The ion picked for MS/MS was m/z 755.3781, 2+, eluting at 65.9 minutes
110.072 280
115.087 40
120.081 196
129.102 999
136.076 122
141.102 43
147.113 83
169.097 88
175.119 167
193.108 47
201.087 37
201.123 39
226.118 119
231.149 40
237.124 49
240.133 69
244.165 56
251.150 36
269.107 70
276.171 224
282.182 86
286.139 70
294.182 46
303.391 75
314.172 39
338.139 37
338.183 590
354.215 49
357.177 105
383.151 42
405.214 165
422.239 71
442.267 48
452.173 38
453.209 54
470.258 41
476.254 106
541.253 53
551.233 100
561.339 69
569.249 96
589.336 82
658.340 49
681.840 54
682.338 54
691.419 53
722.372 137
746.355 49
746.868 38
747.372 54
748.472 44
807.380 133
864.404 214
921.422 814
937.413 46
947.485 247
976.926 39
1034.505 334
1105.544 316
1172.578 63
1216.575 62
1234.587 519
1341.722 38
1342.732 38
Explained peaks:
ion	m/z
y_1 +R	175.119
y_2 +Y	338.183
y_3 +D	453.209
y_6 +PAW	807.380
y_7 +G	864.404
y_8 +G	921.422
y_9 +L	1034.505
y_10 +A	1105.544
y_11 +E	1234.587
y_12 2+ +K	681.840
b_2 +FK	276.171
b_3 +E	405.214
b_4 +A	476.254
b_5 +L	589.336
b_11	1172.578
y_11-H2O	1216.575
a_5	561.339
precursor-NH3 2+	746.868
int PA-CO	141.102
int PA	169.097
int EA	201.087
int GPA	226.118
int EAL	314.172
int KEAL	442.267
immonium F	120.081
immonium Y	136.076
y_12 2+ M+1	682.338
precursor-NH3 2+ M+1	747.372
Likeliest peptide: FKEALGGPAWDYR
Match confidence: 99%
Modifications: none
Precursor error: +0.3 ppm
From protein: Inositol 1,4,5-trisphosphate-gated calcium channel ITPR2 (ITPR2, Q14571)
Organism: Homo sapiens
Precursor neutral mass: 1508.742 Da

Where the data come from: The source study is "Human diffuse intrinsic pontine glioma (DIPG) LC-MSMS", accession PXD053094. Source organism: Homo sapiens. Sample details: material: anti-Flag immunoprecipitate from whole-cell lysate; extract: Flag affinity pull-down, SDS-PAGE gel bands. The digestion used trypsin. Which instrument and fragmentation? Q Exactive HF and HCD.